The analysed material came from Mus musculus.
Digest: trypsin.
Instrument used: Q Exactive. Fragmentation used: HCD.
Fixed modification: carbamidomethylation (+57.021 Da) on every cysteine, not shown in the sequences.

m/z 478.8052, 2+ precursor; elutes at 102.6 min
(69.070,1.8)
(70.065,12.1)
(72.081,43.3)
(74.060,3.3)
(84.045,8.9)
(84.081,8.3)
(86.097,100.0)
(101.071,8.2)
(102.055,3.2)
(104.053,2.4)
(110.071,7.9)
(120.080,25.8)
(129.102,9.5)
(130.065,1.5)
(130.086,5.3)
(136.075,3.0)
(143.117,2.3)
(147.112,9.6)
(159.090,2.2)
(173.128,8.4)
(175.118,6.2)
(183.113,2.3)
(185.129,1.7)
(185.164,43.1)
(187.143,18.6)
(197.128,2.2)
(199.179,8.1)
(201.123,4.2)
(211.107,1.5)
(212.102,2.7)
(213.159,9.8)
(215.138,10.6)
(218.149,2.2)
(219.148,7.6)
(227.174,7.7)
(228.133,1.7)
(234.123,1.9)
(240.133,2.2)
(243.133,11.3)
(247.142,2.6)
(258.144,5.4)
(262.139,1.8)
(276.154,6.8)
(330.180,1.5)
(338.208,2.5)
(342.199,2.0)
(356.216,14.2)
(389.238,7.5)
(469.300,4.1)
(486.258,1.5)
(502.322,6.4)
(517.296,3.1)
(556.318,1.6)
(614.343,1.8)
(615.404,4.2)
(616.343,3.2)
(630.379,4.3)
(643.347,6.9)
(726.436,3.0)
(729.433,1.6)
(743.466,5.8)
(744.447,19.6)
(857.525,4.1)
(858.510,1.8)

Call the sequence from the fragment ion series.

The precursor is at m/z 478.8052, its charge is 2+, and its neutral mass is 955.596 Da.

Reading from the C-terminal end, the y series starts at water plus a proton (19.018):
y1 147.112: +128.094 = K
y2 276.154: +129.042 = E
y3 389.238: +113.084 = L/I
y4 502.322: +113.084 = L/I
y5 615.404: +113.082 = L/I
y6 744.447: +129.043 = E
y7 857.525: +113.078 = L/I
The last y ion falls 99.08 short of MH+, which corresponds to V

Stepping through the b ions from the N-terminus, beginning from a proton (1.007):
b2 213.159: +212.152 = a gap that could be L/I + V
b3 342.199: +129.040 = E

Answer: the peptide is VIEILIEK, with calculated mass 955.595 Da. The steps do not tell L from I, so the letters chosen there are not shown by the ladders.

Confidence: fairly confident, 95%
Next best: VLELLLEK - doubtful, 5%
Labelled peaks, taking the likeliest candidate:
mz,ion
86.097,Imm-L/I
72.081,Imm-V
185.164,a2
744.447,y6
356.216,IEI internal
243.133,IE internal
215.138,IE-CO internal
213.159,b2
147.112,y1
129.102,y1-H2O
84.045,Imm-E-H2O
84.081,Imm-K-NH3
199.179,IL-CO internal
227.174,IL internal
389.238,y3
276.154,y2
502.322,y4
258.144,y2-H2O
130.086,y1-NH3
615.404,y5
857.525,y7
469.300,IEIL internal
102.055,Imm-E
726.436,y6-H2O
338.208,IEI-H2O internal
342.199,b3